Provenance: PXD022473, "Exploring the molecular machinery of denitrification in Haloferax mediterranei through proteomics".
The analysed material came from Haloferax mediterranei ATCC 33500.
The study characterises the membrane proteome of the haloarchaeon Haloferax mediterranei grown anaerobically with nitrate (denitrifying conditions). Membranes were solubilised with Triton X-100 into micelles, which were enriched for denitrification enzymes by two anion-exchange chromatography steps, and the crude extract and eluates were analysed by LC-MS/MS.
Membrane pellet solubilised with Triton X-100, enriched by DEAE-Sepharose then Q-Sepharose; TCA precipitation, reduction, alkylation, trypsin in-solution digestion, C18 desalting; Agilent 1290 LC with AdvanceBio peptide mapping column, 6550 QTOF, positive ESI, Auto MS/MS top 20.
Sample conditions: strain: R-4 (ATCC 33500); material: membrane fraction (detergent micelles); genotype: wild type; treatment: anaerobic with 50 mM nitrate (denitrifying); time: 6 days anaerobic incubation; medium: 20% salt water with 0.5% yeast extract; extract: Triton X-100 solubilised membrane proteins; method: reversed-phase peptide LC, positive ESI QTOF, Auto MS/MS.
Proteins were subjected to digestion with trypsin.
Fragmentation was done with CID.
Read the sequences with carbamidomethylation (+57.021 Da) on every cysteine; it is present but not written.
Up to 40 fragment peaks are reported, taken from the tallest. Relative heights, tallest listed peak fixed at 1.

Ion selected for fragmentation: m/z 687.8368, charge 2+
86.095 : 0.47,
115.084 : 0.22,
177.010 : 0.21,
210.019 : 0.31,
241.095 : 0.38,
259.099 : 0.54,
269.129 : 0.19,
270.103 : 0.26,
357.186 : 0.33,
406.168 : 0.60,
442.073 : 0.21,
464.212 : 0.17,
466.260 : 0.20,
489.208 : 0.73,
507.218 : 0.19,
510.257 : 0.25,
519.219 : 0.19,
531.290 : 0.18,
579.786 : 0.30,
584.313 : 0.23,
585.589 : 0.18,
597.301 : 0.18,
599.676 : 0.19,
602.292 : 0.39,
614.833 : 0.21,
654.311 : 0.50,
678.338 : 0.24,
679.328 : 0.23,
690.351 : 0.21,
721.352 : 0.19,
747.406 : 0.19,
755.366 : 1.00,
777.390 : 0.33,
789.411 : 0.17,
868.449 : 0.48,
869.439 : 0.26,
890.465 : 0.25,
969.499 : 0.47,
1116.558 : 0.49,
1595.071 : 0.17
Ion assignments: y5 597.301; y6 654.311; y7 755.366; y8 868.449; y9 969.499; y10 1116.558; b2 259.099; b3 406.168; b4 507.218; b6 721.352; b2-H2O 241.095; b4-H2O 489.208; b5-H2O 602.292; precursor-NH3++ 679.328; imm. L/I 86.095
Proposed sequence: (carb)-SQFTITGSFTSR (0.90)
Modified residues: carbamylation on the N-terminus; Monoisotopic mass: 1373.6575 Da; Error: +1.1 ppm; Share of listed intensity explained: 55%; Cleavages seen: 6 of 11; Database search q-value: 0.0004; From protein: Large ribosomal subunit protein eL20 (rplX, I3R0W1); Taxon: Haloferax mediterranei; Stretches of unproven order: S1-Q2, S8-R12